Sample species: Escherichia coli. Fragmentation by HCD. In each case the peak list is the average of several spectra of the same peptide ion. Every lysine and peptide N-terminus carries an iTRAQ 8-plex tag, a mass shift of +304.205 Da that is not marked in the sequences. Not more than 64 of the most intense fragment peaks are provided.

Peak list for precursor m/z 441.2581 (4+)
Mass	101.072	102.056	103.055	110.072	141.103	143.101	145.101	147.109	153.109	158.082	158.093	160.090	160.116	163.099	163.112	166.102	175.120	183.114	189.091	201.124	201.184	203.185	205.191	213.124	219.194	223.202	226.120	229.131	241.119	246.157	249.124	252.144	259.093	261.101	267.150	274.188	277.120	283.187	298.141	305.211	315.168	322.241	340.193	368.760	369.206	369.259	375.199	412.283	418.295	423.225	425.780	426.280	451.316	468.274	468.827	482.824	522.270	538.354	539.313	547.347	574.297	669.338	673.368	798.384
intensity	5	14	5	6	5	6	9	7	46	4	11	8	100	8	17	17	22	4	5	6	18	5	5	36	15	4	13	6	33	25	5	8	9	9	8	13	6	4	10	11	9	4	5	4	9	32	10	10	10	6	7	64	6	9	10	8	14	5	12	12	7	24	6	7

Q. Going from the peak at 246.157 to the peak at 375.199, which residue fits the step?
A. The interval measures 129.042 and matches glutamate (E), residue mass 129.043.

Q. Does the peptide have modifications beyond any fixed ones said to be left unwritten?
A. No modification to report.

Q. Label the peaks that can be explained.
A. y(1) = 175.12, y(2) = 246.16, y(3) = 375.20, y(4) = 522.27, y(5) = 669.34, y(6) = 798.38, b(1)++ = 369.26, b(2)++ = 426.28, b(3)++ = 482.82, b(4)++ = 547.35, y(1)-NH3 = 158.09, y(2)-NH3 = 229.13, immonium E = 102.06, cleaved tag = 305.21

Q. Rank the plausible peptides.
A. KNIEFFEAR [0.99]

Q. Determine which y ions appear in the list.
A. y1, y2, y3, y4, y5 and y6.

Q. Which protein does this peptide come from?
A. Large ribosomal subunit protein bL9 (rplI, P0A7R1), residues 42 to 50.

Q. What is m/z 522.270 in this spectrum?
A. The peak at m/z 522.270 is assigned to y(4), which represents the last 4 residues (FEAR), charge 1+.

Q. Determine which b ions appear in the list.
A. b1, b2, b3 and b4.